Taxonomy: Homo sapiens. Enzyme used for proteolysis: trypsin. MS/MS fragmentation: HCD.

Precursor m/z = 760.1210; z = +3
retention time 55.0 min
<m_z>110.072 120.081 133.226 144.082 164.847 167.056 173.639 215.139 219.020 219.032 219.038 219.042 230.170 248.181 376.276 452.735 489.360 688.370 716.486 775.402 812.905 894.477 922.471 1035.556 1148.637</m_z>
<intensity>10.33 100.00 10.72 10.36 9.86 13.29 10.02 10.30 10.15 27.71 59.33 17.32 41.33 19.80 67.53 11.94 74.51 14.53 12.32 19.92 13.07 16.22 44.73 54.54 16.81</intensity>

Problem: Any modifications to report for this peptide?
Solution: Yes - a TMT 6/10/11-plex tag on the N-terminus and a TMT 6/10/11-plex tag on K16.

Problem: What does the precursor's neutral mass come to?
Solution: 2277.341 Da, where the mass equals 3 times (m/z − 1.00728).

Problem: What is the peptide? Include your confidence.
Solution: [+229.1629]-TELDSFLIEITANILK[+229.1629]
Probability: 0.99

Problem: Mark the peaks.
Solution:
m/z 120.081: F immonium
m/z 215.139: int IT
m/z 230.170: intact tag
m/z 376.276: y1
m/z 489.360: y2
m/z 688.370: b4
m/z 716.486: y4
m/z 775.402: b5
m/z 894.477: a6
m/z 922.471: b6
m/z 1035.556: b7
m/z 1148.637: b8

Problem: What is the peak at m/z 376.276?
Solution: The peak at m/z 376.276 belongs to y1, i.e. the last residue (K), charge 1+.